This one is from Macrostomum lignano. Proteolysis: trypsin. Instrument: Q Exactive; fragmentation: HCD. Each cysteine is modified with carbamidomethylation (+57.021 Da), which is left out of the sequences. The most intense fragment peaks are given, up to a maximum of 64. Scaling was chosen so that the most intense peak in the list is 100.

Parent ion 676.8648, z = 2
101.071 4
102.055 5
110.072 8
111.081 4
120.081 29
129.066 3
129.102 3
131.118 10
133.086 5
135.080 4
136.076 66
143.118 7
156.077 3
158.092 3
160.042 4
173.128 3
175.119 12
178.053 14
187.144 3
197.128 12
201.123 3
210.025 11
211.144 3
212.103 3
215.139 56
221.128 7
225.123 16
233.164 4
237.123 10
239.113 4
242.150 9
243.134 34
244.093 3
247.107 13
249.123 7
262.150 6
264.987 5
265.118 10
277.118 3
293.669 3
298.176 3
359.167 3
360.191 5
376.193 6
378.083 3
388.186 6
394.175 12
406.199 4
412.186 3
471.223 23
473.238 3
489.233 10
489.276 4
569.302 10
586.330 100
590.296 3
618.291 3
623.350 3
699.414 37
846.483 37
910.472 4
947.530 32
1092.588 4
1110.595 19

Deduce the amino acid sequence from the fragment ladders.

With m/z 676.8648 and charge 2+, the precursor has a neutral mass of 1351.715 Da.

y-ion series, C-terminus onward, starting at 19.018 (water plus a proton):
y1 175.119: +156.101 = R
y3 376.193: +201.074 = a gap (could be N + S, in either order)
y4 489.276: +113.083 = L/I
y5 586.330: +97.054 = P
y6 699.414: +113.084 = L/I
y7 846.483: +147.069 = F
y8 947.530: +101.047 = T
y9 1110.595: +163.065 = Y
Taking the last y ion from MH+ leaves 242.13 = a gap (could be E + L/I, or K + N, in either order)

In the b series, reading runs from the N-terminus and begins at a proton (1.007):
b2 243.134: +242.127 = a gap (could be E + L/I, or K + N, in either order)
b3 406.199: +163.065 = Y

From these steps alone: <242.127>YTFLPL<201.074>R. Each L may be isoleucine.

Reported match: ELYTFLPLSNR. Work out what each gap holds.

The gap of 242.127 is EL, calculated 242.127.
The gap of 201.074 is SN, calculated 201.075.
Whole peptide: calculated 1351.714 Da, measured 1351.715.

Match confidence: 99%
Peaks accounted for:
  102.055 a1
  120.081 imm(F)
  136.076 imm(Y)
  158.092 y1-17
  173.128 int LS-28
  175.119 y1
  201.123 int LS
  211.144 int LP
  215.139 a2
  221.128 int TF-28
  225.123 b2-18
  237.123 int YT-28
  243.134 b2
  247.107 int YT-18
  249.123 int TF
  265.118 int YT
  293.669 y5(2+)
  298.176 int PLS
  359.167 y3-17
  376.193 y3
  388.186 b3-18
  394.175 int YTF-18
  406.199 b3
  412.186 int YTF
  489.233 b4-18
  489.276 y4
  569.302 y5-17
  586.330 y5
  699.414 y6
  846.483 y7
  947.530 y8
  1092.588 y9-18
  1110.595 y9